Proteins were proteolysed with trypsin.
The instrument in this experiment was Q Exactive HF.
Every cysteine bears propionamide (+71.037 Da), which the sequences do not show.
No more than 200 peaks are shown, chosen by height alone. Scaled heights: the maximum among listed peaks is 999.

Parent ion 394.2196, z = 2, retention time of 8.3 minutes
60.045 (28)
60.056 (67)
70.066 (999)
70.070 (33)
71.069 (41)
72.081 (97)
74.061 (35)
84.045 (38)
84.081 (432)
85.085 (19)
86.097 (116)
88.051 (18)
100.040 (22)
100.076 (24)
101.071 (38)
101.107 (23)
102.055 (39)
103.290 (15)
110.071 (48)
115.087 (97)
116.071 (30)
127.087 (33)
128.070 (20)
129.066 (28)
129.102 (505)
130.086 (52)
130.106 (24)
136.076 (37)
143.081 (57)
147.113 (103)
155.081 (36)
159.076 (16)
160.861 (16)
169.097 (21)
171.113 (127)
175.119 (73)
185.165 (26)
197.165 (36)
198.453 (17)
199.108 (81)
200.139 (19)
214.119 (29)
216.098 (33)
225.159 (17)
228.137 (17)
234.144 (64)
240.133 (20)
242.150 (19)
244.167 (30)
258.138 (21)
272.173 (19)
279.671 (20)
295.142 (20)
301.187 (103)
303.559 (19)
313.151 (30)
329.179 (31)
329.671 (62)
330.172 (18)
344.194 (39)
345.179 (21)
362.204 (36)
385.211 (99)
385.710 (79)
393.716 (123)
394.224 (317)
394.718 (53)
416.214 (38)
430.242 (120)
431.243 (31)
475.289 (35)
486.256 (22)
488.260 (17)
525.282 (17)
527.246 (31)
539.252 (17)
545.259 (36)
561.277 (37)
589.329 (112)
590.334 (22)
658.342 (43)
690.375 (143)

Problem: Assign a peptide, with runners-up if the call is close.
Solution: PTNIQSK, probability 99%

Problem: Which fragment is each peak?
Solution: 60.045 (S immonium), 70.066 (P immonium), 71.069 (P immonium+i), 74.061 (T immonium), 84.045 (Q-NH3 immonium), 84.081 (K-NH3 immonium), 85.085 (K-NH3 immonium+i), 86.097 (L/I immonium), 101.071 (Q immonium), 101.107 (K immonium), 129.102 (y1-H2O), 130.086 (y1-NH3), 130.106 (y1-H2O+i), 147.113 (y1), 171.113 (a2), 199.108 (b2), 216.098 (internal TN), 234.144 (y2), 242.150 (internal IQ), 295.142 (b3-H2O), 313.151 (b3), 329.179 (internal TNI), 344.194 (y3-H2O), 345.179 (y3-NH3), 362.204 (y3), 385.211 (p-H2O²⁺), 385.710 (p-H2O²⁺+i), 475.289 (y4), 589.329 (y5), 590.334 (y5+i), 690.375 (y6)

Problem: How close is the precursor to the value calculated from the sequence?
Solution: The theoretical value, m/z 394.2191, yields a relative error of +1.4 ppm.

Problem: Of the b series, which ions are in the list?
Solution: b2 and b3.